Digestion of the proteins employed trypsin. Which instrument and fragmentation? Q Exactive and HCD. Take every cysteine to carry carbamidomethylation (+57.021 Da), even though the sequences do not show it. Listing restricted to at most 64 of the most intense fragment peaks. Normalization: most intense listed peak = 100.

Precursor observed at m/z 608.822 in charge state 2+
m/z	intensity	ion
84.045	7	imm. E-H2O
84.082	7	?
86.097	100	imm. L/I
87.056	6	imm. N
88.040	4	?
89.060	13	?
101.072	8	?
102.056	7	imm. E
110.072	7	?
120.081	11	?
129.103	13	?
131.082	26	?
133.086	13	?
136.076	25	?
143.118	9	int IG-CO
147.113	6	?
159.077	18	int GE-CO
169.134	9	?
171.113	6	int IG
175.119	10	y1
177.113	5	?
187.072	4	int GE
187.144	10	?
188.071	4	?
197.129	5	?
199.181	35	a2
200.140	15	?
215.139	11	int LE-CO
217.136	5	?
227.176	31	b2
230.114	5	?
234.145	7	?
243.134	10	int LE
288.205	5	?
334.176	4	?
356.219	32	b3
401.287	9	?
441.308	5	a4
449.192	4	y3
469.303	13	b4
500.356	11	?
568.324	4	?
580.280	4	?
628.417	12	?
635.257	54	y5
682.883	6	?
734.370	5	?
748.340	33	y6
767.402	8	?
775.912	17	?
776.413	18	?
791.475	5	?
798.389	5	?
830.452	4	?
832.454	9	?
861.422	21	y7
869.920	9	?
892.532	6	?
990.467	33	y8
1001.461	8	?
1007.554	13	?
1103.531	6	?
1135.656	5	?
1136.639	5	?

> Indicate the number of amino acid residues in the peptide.
Peptide length = 10 residues.

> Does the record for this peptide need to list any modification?
None to report.

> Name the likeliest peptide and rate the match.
{"ILELIGECNR": "99%"}

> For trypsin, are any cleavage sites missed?
No site was missed.